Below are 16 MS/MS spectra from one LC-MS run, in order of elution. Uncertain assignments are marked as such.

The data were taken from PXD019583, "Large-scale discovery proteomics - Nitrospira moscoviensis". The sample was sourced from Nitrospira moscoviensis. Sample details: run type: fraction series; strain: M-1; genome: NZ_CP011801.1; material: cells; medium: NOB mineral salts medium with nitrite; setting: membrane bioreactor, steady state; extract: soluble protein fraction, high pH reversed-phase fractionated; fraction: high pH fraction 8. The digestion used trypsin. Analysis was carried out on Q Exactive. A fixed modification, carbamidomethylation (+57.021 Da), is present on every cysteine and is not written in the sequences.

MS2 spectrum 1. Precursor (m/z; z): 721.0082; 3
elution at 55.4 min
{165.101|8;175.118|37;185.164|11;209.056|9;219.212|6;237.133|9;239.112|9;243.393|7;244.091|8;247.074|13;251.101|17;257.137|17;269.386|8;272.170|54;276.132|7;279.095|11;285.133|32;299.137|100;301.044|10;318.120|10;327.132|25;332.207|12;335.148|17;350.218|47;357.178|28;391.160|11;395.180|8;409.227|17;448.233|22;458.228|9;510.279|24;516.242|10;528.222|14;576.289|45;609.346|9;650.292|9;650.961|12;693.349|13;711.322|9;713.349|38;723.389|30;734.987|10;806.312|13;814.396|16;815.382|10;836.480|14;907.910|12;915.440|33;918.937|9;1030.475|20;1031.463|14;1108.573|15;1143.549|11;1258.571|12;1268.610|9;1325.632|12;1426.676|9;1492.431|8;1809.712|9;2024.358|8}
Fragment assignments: 175.12 is y1; 335.15 is y2; 448.23 is y3; 576.29 is y4; 713.35 is y5; 357.18 is y5(2+); 814.40 is y6; 915.44 is y7; 458.23 is y7(2+); 1030.48 is y8; 1143.55 is y9; 1258.57 is y10; 711.32 is y11(2+); 650.29 is y15(3+); 350.22 is b3; 318.12 is y2-17; 332.21 is b3-18; 185.16 is a2; 391.16 is internal FQD; 528.22 is internal HFQD
Best candidate: LVHFQDYDLDTTHQICR [99%]
PTMs: only the fixed ones; Formula: C94H141N27O30S; Intensity explained: 40%; Protein match: Putative Nitrite oxidoreductase, alpha subunit (NITMOv2_4538, A0A0K2GJY5)

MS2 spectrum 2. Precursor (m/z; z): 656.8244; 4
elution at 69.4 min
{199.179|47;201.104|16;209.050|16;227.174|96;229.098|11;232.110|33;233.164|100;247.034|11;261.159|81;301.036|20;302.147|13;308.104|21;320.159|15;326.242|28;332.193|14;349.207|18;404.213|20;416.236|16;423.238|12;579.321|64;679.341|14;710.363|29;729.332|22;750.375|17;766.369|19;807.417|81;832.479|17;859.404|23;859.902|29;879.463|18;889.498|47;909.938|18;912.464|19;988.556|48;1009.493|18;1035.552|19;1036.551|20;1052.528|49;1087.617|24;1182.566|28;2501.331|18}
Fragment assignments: 423.24 is y3; 579.32 is y5; 710.36 is y6; 807.42 is y7; 404.21 is y7(2+); 912.46 is y16(2+); 1009.49 is y18(2+); 1182.57 is y21(2+); 261.16 is b2; 859.90 is b15(2+); 233.16 is a2
Best candidate: IFCVSGHVTRPGN[+0.9840]YEVPMGVTFR [55%] / IFCVSGHVTRPGNYEVPMGVTFR at M+1 [25%] / other [20%]
Either deamidation, or the instrument picked a heavier isotope.
Protein match: NADH-quinone oxidoreductase subunit F (nuoF, A0A0K2G7R9)

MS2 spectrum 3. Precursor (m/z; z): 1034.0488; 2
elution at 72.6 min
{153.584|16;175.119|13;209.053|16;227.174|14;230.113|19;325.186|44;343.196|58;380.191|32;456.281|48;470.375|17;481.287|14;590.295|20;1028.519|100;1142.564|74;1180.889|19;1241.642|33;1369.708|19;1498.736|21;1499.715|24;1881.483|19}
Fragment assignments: 175.12 is y1; 590.30 is y4; 1028.52 is y9; 1142.56 is y10; 1241.64 is y11; 1369.71 is y12; 1498.74 is y13; 343.20 is b3; 456.28 is b4; 325.19 is b3-18; 227.17 is internal LI; 230.11 is internal TQ
Best candidate: ITQLIEQVNPGGQVW[+15.9949]NVR [70%] / other [30%]

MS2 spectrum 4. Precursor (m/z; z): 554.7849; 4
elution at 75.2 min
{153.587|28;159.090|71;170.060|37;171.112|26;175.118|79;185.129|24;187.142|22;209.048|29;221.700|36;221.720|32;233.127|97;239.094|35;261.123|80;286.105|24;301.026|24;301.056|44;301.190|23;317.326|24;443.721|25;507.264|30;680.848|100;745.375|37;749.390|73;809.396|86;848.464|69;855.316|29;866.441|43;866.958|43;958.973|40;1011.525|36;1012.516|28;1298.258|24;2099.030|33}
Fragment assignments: 175.12 is y1; 680.85 is y10(2+); 745.38 is y11(2+); 809.40 is y12(2+); 958.97 is y14(2+); 171.11 is b2; 159.09 is Imm-W
Best candidate: LGQWLQEPHRFEWYAVR at M+1 [90%]
PTMs: none; Formula: C105H147N29O25; Intensity explained: 31%; Protein match: HipA-like C-terminal domain-containing protein (NITMOv2_1462, A0A0K2GAI4)

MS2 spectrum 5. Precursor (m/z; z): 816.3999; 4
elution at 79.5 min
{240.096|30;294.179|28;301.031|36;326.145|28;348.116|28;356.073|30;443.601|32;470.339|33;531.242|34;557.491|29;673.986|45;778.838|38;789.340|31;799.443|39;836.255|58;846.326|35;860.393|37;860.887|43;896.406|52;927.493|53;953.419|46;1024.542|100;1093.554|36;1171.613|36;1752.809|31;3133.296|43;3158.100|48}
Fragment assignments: 294.18 is y2; 799.44 is y7; 927.49 is y9; 1024.54 is y10; 1171.61 is y11; 860.89 is b18(2+); 896.41 is b19(2+); 953.42 is b20(2+)
Best candidate: FAHNM[+15.9949]DLHAVN[+0.9840]GPGGGAGANLAFPGATGVFTFK at M+2 [70%] / FAHN[+0.9840]M[+15.9949]DLHAVNGPGGGAGANLAFPGATGVFTFK at M+2 [10%] / other [20%]
Protein match: Cu-NIR (NITMOv2_0086, A0A0K2G7F6)

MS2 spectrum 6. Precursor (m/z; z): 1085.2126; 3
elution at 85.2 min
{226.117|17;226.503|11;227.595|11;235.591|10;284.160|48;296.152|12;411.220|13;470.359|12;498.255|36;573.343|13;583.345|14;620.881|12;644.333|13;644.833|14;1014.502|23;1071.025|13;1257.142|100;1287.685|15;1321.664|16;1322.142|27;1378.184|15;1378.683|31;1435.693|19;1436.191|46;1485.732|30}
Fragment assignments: 573.34 is y4; 1287.69 is y11; 644.33 is y11(2+); 1014.50 is y19(2+); 1071.03 is y20(2+); 1257.14 is y23(2+); 1321.66 is y24(2+); 1378.18 is y25(2+); 1435.69 is y26(2+); 284.16 is b3; 498.26 is b5; 226.12 is internal PQ; 411.22 is internal PVVD; 644.83 is y11(2+) isotope; 1378.68 is y25(2+) isotope; 1436.19 is y26(2+) isotope
Best candidate: SPVVDIEPQFLSTPASPAEPSSNLTDIERR at M+1 [85%] / other [15%]
PTMs: none; Formula: C141H226N38O50; Intensity explained: 76%; Protein match: Nif-specific regulatory protein NifA (nifA, A0A0K2GIZ6)

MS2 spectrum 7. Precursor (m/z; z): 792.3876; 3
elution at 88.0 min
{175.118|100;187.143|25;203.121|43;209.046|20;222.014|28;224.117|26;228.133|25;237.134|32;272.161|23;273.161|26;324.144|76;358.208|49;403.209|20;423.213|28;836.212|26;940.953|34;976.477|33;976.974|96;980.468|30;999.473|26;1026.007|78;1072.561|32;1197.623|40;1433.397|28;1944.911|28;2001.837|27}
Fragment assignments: 175.12 is y1; 940.95 is y15(2+); 976.48 is y16(2+); 1026.01 is y17(2+); 324.14 is b2; 423.21 is b3; 228.13 is internal VAG; 976.97 is y16(2+) isotope
Best candidate: WHVAGPWSTALRPEFYWDR at M+1 [60%] / other [40%]

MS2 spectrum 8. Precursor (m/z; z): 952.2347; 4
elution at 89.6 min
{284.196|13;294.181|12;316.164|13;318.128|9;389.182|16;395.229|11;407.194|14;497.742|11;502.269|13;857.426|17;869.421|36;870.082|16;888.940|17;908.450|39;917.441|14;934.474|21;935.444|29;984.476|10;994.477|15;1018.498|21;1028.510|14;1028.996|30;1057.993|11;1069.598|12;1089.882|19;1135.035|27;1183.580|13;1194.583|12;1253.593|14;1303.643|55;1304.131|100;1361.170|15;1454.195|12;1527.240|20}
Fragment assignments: 857.43 is y7; 994.48 is y8; 497.74 is y8(2+); 1194.58 is y10; 1057.99 is y19(2+); 1303.64 is y23(2+); 869.42 is y23(3+); 407.19 is b4-18
Best candidate: EPPTITLFSVLPHTRPPWPVDAASAEHMETHALR at M+2 [60%] / other [40%]

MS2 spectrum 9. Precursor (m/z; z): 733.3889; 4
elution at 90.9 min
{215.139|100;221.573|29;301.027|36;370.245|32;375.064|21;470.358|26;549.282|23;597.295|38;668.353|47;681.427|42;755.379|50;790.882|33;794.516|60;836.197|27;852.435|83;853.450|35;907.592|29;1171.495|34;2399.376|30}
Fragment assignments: 668.35 is y5; 755.38 is y6; 852.44 is y7; 370.25 is b4; 681.43 is b7; 794.52 is b8; 907.59 is b9; 215.14 is internal LT
Best candidate: KAGLPLTIIPGTGHFPYAENPSAFFQR at M+1 [90%]
PTMs: none; Formula: C138H205N35O36; Intensity explained: 57%; Protein match: Putative Proline iminopeptidase (NITMOv2_3217, A0A0K2GFI6)

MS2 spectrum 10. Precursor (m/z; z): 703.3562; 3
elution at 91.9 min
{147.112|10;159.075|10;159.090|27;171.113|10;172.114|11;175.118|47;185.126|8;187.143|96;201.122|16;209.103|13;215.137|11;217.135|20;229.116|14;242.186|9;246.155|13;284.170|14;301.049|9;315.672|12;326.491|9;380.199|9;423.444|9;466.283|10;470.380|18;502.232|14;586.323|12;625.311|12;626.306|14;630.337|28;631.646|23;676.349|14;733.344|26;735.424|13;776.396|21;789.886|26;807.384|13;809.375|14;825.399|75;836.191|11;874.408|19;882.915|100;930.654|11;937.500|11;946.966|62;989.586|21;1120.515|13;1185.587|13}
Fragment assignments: 175.12 is y1; 776.40 is y6; 625.31 is y10(2+); 733.34 is y12(2+); 789.89 is y13(2+); 825.40 is y14(2+); 882.92 is y15(2+); 946.97 is y16(2+); 631.65 is y16(3+); 215.14 is b2; 380.20 is y6-17(2+); 874.41 is y7-17; 187.14 is a2; 185.13 is internal AI; 201.12 is internal IS; 242.19 is internal LK; 159.09 is Imm-W
Best candidate: TLKDAISEAMRDWTTNVR at M+1 [90%]
PTMs: none; Formula: C89H147N27O30S; Intensity explained: 61%; Protein match: Tryptophan synthase beta chain (trpB, A0A0K2GDL4)

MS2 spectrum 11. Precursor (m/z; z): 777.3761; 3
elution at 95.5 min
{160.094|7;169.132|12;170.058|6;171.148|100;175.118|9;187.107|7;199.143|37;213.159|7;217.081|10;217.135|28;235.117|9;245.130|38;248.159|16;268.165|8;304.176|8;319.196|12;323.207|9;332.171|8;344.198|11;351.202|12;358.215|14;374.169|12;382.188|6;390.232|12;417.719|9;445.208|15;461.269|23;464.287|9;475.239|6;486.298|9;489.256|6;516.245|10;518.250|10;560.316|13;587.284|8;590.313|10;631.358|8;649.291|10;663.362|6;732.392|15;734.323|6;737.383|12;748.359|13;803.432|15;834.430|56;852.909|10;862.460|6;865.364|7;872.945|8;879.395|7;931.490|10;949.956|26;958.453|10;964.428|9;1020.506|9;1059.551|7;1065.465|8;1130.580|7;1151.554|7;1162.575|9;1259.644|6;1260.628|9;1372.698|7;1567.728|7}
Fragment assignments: 248.16 is y2; 319.20 is y3; 390.23 is y4; 461.27 is y5; 590.31 is y6; 737.38 is y7; 834.43 is y8; 417.72 is y8(2+); 1020.51 is y9; 1151.55 is y10; 199.14 is b2; 187.11 is y4-17(2+); 268.17 is b3-18; 171.15 is a2; 332.17 is internal PPH; 374.17 is internal PFE; 445.21 is internal PFEA; 516.25 is internal PFEAA; 518.25 is internal PPHW
Best candidate: VVSEPPHWM[+15.9949]VMWPFEAAATK at M+1 [55%] / VVSEPPHWMVM[+15.9949]WPFEAAATK at M+1 [35%]
Positional isomers that this scan does not fully resolve.
Protein match: Lipoprotein (NITMOv2_1899, A0A0K2GBS1)

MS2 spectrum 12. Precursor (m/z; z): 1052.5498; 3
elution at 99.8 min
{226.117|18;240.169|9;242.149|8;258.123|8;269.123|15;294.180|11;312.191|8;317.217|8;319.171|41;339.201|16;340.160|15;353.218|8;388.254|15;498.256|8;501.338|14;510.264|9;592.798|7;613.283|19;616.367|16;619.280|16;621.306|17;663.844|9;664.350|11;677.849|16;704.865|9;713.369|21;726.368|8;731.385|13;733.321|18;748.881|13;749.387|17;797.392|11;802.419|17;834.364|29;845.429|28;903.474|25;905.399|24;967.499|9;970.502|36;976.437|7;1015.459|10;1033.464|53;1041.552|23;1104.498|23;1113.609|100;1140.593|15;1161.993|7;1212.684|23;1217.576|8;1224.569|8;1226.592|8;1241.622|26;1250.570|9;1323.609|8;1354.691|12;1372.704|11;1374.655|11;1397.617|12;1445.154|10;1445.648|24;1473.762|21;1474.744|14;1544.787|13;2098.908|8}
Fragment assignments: 317.22 is y3; 388.25 is y4; 501.34 is y5; 616.37 is y6; 731.39 is y7; 802.42 is y8; 903.47 is y9; 1113.61 is y11; 1212.68 is y12; 1372.70 is y13; 1473.76 is y14; 1544.79 is y15; 845.43 is b7; 592.80 is b11(2+); 1241.62 is b12; 621.31 is b12(2+); 1354.69 is b13; 677.85 is b13(2+); 713.37 is b14(2+); 748.88 is b15(2+); 1224.57 is b12-17; 704.87 is b14-17(2+); 226.12 is internal PQ; 242.15 is internal QL; 269.12 is internal PGN; 294.18 is internal PIT-18; 312.19 is internal PIT; 339.20 is internal PQL; 340.16 is internal APGN; 498.26 is internal PITAD; 510.26 is internal PGNAGI; 613.28 is internal PITADD; 749.39 is b15(2+) isotope
Best candidate: KPQLFCAPGNAGIAALATCVPITADDIAGLK at M+2 [99%]
PTMs: only the fixed ones; Formula: C139H229N37O42S2; Intensity explained: 54%; Protein match: Phosphoribosylamine--glycine ligase (purD, A0A0K2GC88)

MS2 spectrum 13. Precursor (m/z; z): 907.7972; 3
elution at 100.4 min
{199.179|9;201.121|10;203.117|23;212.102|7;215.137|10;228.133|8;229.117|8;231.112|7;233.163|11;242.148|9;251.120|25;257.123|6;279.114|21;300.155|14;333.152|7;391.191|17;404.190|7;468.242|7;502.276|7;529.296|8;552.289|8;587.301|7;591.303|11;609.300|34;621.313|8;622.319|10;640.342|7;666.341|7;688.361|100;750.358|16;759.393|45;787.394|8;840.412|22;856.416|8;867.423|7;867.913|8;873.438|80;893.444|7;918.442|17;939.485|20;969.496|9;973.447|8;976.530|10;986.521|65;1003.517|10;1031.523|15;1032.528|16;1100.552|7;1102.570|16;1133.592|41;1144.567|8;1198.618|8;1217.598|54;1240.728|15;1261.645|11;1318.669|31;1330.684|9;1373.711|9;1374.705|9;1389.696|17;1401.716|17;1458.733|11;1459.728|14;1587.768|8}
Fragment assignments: 391.19 is y3; 591.30 is y5; 688.36 is y6; 759.39 is y7; 873.44 is y8; 986.52 is y9; 1133.59 is y10; 1261.65 is y11; 1318.67 is y12; 1389.70 is y13; 279.11 is b2; 621.31 is b5; 750.36 is b6; 918.44 is b8; 1031.52 is b9; 1102.57 is b10; 1217.60 is b11; 609.30 is b11(2+); 1330.68 is b12; 1401.72 is b13; 1458.73 is b14; 867.42 is b16(2+); 856.42 is y8-17; 969.50 is y9-17; 622.32 is y11-18(2+); 251.12 is a2; 1373.71 is a13; 201.12 is internal SL; 228.13 is internal LN; 229.12 is internal DL; 242.15 is internal LAG; 257.12 is internal AGQ; 300.16 is internal LAD; 333.15 is internal GQF; 404.19 is internal AGQF; 468.24 is internal PALAD; 1032.53 is b9 isotope; 1374.71 is a13 isotope; 1459.73 is b14 isotope
Best candidate: FMVSREPALADLAGQFLNAPSLSER at M+2 [99%]
PTMs: none; Formula: C120H191N33O37S; Intensity explained: 77%; Protein match: Polymerase nucleotidyl transferase domain-containing protein (NITMOv2_1696, A0A0K2GAX1)

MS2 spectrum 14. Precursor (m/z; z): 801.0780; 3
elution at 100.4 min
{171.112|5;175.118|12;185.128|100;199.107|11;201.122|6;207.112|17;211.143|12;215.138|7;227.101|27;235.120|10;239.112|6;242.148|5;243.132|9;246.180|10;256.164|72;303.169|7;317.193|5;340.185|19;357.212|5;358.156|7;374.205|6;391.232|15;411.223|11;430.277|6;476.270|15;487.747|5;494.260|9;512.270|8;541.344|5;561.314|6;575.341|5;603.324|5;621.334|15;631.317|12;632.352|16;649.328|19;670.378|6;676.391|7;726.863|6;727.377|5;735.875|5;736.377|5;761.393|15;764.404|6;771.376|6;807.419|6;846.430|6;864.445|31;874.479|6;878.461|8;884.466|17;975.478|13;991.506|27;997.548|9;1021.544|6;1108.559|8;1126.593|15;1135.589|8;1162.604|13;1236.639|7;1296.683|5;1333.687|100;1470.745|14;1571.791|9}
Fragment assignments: 175.12 is y1; 317.19 is y3; 430.28 is y4; 561.31 is y5; 632.35 is y6; 761.39 is y7; 874.48 is y8; 1021.54 is y9; 1135.59 is y10; 1236.64 is y11; 1333.69 is y12; 1470.75 is y13; 735.88 is y13(2+); 1571.79 is y14; 878.46 is y16(2+); 991.51 is y18(2+); 1108.56 is y20(2+); 185.13 is b2; 256.16 is b3; 171.11 is internal PT-28; 199.11 is internal PT; 215.14 is internal EL-28; 227.10 is internal PE; 235.12 is internal HP; 239.11 is internal TH; 243.13 is internal EL; 340.19 is internal PEL; 411.22 is internal PELA; 512.27 is internal PELAT; 649.33 is internal PELATH; 736.38 is y13(2+) isotope
Best candidate: LAAYPELATHPTNFLEAMLAAR at M+1 [99%]
PTMs: none; Formula: C109H170N28O31S; Intensity explained: 65%; Protein match: Putative Cytochrome P450 (NITMOv2_0520, A0A0K2G7L5)

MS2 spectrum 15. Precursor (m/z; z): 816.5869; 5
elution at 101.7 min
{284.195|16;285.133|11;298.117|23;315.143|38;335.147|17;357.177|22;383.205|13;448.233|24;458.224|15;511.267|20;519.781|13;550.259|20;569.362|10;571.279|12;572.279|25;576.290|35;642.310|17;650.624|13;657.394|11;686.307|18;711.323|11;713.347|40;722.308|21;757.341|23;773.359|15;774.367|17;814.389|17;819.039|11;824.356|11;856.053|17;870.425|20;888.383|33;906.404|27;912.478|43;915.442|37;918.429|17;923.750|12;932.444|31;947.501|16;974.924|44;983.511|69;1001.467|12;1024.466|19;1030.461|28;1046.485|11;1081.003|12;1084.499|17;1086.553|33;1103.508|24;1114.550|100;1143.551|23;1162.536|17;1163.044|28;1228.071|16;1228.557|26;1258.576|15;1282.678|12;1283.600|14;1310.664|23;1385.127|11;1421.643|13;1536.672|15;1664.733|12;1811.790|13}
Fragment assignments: 335.15 is y2; 448.23 is y3; 576.29 is y4; 713.35 is y5; 357.18 is y5(2+); 814.39 is y6; 915.44 is y7; 458.22 is y7(2+); 1030.46 is y8; 1143.55 is y9; 572.28 is y9(2+); 1258.58 is y10; 1421.64 is y11; 711.32 is y11(2+); 1536.67 is y12; 1664.73 is y13; 1811.79 is y14; 906.40 is y14(2+); 974.92 is y15(2+); 1024.47 is y16(2+); 1081.00 is y17(2+); 1162.54 is y18(2+); 819.04 is y19(3+); 1385.13 is y21(2+); 923.75 is y21(3+); 912.48 is b8; 983.51 is b9; 1114.55 is b10; 1310.66 is b12; 824.36 is y13-17(2+); 1086.55 is a10; 1282.68 is a12; 285.13 is internal HF; 315.14 is internal WQ; 383.21 is internal PVW; 511.27 is internal PVWQ; 1163.04 is y18(2+) isotope
Best candidate: LLN[+0.9840]GREIDAMPVWQMYLVHFQDYDLDTTHQICR [85%] / other [15%]
PTMs: deamidation on N3; Formula: C181H272N48O54S3; Intensity explained: 65%; Protein match: Putative Nitrite oxidoreductase, alpha subunit (NITMOv2_4538, A0A0K2GJY5)

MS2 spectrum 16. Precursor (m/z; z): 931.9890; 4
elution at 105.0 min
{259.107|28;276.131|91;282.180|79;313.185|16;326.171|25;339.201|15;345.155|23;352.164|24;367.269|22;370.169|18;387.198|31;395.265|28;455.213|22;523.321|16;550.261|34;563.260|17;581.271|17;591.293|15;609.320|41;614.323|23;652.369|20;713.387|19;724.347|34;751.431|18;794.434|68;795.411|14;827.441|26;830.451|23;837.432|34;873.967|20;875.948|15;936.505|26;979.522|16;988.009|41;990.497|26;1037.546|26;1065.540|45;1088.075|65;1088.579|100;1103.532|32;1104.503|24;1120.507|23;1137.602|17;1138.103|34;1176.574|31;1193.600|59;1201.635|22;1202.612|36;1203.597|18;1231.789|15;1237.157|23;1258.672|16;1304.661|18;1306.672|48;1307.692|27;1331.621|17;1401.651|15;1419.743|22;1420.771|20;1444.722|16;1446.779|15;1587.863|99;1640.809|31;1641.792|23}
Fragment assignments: 387.20 is y3; 614.32 is y5; 713.39 is y6; 827.44 is y7; 990.50 is y8; 1446.78 is y12; 830.45 is y14(2+); 873.97 is y15(2+); 988.01 is y17(2+); 1037.55 is y18(2+); 1088.08 is y19(2+); 1137.60 is y20(2+); 1201.64 is y21(2+); 1237.16 is y22(2+); 352.16 is b3; 581.27 is b6; 370.17 is y3-17; 979.52 is y17-17(2+); 563.26 is b6-18; 276.13 is internal GFA; 282.18 is internal APL; 313.19 is internal LAQ; 326.17 is internal PLD; 455.21 is internal PLDE; 1088.58 is y19(2+) isotope; 1138.10 is y20(2+) isotope
Best candidate: FGFASAPLDETLAQVTVDLSGRPFLVYNVNLPDR at M+3 [90%]
PTMs: none; Formula: C170H261N43O51; Intensity explained: 44%; Protein match: Imidazoleglycerol-phosphate dehydratase (hisB, A0A0K2G8G2)